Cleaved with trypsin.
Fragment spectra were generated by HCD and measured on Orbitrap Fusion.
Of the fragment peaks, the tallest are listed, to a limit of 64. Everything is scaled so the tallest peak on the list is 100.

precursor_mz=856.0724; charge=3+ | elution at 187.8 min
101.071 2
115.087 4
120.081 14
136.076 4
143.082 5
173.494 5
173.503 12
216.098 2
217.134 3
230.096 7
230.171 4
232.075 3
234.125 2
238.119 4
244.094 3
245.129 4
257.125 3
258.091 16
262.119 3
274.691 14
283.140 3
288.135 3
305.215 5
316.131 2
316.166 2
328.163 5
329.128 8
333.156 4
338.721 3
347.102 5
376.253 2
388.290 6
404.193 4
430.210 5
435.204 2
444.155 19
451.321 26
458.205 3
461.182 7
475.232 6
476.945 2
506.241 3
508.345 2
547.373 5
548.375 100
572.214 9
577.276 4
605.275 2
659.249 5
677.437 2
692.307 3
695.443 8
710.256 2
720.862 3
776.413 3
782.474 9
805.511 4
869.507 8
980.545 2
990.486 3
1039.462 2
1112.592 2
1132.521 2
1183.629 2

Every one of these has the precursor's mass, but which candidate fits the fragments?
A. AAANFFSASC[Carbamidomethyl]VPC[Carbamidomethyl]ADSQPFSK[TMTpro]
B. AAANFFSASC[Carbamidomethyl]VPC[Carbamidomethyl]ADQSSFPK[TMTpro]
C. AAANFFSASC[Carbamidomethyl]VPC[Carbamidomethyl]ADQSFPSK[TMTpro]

Option B, AAANFFSASC[Carbamidomethyl]VPC[Carbamidomethyl]ADQSSFPK[TMTpro]. b and y ions with a match: 8 for A, 12 for B and 9 for C.

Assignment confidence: secure
Peaks accounted for:
y_2	548.38
y_1	451.32
int PC[Carbamidomethyl]AD	444.16
int PC[Carbamidomethyl]	258.09
Imm-F	120.08
y_2 2+	274.69
int PC[Carbamidomethyl]ADQ	572.21
y_4	782.47
y_3	695.44
int PC[Carbamidomethyl]A	329.13
y_5	869.51
int PC[Carbamidomethyl]-CO	230.10
b_5	475.23
cleaved tag	305.22
int C[Carbamidomethyl]AD	347.10
b_2	143.08
int PC[Carbamidomethyl]ADQS	659.25
b_4	328.16
int ANF	333.16
a_2	115.09
int FP	245.13
int AANF	404.19
int DQ	244.09
y_10 2+	720.86
b_7-NH3	692.31
int NF	262.12
int FP-CO	217.13
int C[Carbamidomethyl]A	232.08
int AAN	257.13
b_5-NH3	458.21
Imm-Q	101.07
b_6-NH3	605.28
y_7	1112.59
y_6-NH3	980.55
int QS	216.10
y_8	1183.63
int NF-CO	234.13